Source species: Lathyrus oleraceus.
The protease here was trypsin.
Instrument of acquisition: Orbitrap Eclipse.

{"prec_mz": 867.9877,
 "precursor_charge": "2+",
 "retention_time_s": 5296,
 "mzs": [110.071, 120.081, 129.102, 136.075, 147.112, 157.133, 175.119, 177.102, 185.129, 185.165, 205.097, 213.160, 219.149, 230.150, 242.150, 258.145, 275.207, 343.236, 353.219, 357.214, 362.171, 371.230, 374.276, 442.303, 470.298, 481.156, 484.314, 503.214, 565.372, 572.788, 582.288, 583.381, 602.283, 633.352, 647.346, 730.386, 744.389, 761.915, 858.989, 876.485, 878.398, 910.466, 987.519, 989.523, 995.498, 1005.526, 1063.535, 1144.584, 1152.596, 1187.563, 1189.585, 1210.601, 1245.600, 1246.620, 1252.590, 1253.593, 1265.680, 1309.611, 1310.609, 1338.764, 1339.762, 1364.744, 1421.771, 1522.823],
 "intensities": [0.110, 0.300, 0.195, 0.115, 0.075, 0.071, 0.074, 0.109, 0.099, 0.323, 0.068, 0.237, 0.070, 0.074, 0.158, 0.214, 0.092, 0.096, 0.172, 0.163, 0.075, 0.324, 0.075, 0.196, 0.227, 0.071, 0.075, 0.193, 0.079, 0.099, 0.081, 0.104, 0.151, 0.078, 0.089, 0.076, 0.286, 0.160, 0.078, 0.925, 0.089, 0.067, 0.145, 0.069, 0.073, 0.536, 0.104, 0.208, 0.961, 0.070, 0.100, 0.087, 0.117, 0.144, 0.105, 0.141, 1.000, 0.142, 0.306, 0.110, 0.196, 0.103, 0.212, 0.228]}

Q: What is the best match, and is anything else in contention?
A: {"VLTGVLFEPFEEVKK": "99%"}

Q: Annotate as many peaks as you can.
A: y1 (147.112), y2 (275.207), y3 (374.276), y7 (876.485), y8 (1005.526), y9 (1152.596), y10 (1265.680), y10++ (633.352), y11 (1364.744), y12 (1421.771), y13 (1522.823), y13++ (761.915), b2 (213.160), b4 (371.230), b5 (470.298), b6 (583.381), y1-H2O (129.102), y8-H2O (987.519), b4-H2O (353.219), b6-H2O (565.372), a2 (185.165), a4 (343.236), a5 (442.303), p-H2O++ (858.989), int TGV (258.145), int EVK (357.214), int EPFE (503.214), int PFEEV (602.283), Imm-F (120.081)

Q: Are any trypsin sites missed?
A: Number missed: 1, directly after K14.

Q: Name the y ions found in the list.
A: y1, y2, y3, y7, y8, y9, y10, y11, y12 and y13.

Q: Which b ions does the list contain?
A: b2, b4, b5 and b6.